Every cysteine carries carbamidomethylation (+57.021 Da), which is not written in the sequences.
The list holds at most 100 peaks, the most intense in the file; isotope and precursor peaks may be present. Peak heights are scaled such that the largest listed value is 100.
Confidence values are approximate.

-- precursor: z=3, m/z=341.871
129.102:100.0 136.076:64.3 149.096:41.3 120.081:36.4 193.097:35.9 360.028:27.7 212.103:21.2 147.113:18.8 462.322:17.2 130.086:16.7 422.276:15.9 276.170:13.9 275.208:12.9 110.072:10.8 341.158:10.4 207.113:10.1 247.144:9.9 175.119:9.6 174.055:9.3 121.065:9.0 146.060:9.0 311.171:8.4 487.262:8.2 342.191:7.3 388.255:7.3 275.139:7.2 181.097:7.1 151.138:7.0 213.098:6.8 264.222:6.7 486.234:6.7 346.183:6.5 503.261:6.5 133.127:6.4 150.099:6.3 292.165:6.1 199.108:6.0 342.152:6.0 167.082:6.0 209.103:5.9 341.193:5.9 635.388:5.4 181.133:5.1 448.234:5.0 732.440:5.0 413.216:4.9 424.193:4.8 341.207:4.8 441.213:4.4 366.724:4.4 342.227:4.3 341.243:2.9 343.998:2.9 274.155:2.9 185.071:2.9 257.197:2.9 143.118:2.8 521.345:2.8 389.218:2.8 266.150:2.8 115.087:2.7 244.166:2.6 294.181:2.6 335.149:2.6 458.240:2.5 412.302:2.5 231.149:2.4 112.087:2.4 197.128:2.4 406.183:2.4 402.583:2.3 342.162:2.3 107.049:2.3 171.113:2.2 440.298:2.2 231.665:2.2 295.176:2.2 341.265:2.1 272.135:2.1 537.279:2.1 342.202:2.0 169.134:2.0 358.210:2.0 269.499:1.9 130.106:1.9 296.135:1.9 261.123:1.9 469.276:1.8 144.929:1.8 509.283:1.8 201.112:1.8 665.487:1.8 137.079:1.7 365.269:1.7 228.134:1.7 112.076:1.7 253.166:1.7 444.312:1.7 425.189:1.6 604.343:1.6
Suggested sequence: KYPNVFKK
Posterior probability: 0.99
Could also be: none in contention
Chemical formula: C50H78N12O11
Share of listed intensity explained: 42%
From protein: S-adenosylhomocysteine hydrolase-like protein 1 (AHCYL1, O43865)
Protein positions: 240-247
Protein's organism: Homo sapiens
Order not shown by the fragments: K1-Y2
Fragment matches: y1 at 147.113, y2 at 275.208, y3 at 422.276, y4 at 521.345, y5 at 635.388, y6 at 732.440, y6(2+) at 366.724, b2 at 292.165, b3 at 389.218, b4 at 503.261, y1-H2O at 129.102, y1-NH3 at 130.086, y2-H2O at 257.197, y6-NH3(2+) at 358.210, b2-H2O at 274.155, b2-NH3 at 275.139, b4-NH3 at 486.234, int. PNV at 311.171, int. PNVF at 458.240, immonium F at 120.081, immonium Y at 136.076, y1-H2O iso1 at 130.106, immonium Y iso1 at 137.079

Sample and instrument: The sample was taken from Homo sapiens. Recorded for this sample: material: T lymphocyte nuclei; silac mix: resting vs IL-2 stimulated 5 min. Protein cleavage by trypsin. Fragmentation used: HCD.